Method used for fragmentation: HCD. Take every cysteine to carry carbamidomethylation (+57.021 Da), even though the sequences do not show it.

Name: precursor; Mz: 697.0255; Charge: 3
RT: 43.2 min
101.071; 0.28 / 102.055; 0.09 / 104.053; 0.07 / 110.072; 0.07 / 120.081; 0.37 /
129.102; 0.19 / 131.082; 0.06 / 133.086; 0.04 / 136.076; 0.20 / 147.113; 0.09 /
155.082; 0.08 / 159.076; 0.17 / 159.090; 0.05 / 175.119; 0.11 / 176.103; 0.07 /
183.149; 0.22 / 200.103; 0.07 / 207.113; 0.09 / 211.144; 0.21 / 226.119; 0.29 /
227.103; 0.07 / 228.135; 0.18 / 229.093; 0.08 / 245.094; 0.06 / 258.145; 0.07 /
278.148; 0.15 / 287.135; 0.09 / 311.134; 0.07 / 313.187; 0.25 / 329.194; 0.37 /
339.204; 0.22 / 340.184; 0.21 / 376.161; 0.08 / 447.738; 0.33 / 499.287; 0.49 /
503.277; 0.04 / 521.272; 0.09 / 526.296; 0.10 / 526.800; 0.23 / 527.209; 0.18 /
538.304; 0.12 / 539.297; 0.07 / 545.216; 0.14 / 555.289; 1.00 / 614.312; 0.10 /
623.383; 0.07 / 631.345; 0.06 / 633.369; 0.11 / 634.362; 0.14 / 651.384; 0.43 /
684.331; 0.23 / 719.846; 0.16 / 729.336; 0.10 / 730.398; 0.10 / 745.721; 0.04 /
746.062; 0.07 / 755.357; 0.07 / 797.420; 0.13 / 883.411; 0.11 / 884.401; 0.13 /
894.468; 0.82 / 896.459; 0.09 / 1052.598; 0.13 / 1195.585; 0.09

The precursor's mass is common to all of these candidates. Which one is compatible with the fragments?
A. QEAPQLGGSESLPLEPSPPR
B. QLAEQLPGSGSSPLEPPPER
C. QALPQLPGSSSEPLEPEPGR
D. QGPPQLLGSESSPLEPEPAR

C, which is QALPQLPGSSSEPLEPEPGR. Matched b and y ions: 1 for A, 2 for B, 14 for C and 1 for D.

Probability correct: 99%
Explained peaks:
555.29 y5
894.47 y8
651.38 b6
329.19 y3
447.74 y8²⁺
226.12 int(PQ)
101.07 a1
313.19 b3
684.33 y6
183.15 int(LP-CO)
339.20 int(LPQ)
340.18 int(EPL)
211.14 int(LP)
719.85 y14²⁺
278.15 y5²⁺
634.36 b6-NH3
797.42 y7
538.30 b5
633.37 b6-H2O
175.12 y1
521.27 b5-NH3
1195.59 b12
102.06 immonium E
155.08 int(PG)
200.10 b2
227.10 int(EP)
623.38 a6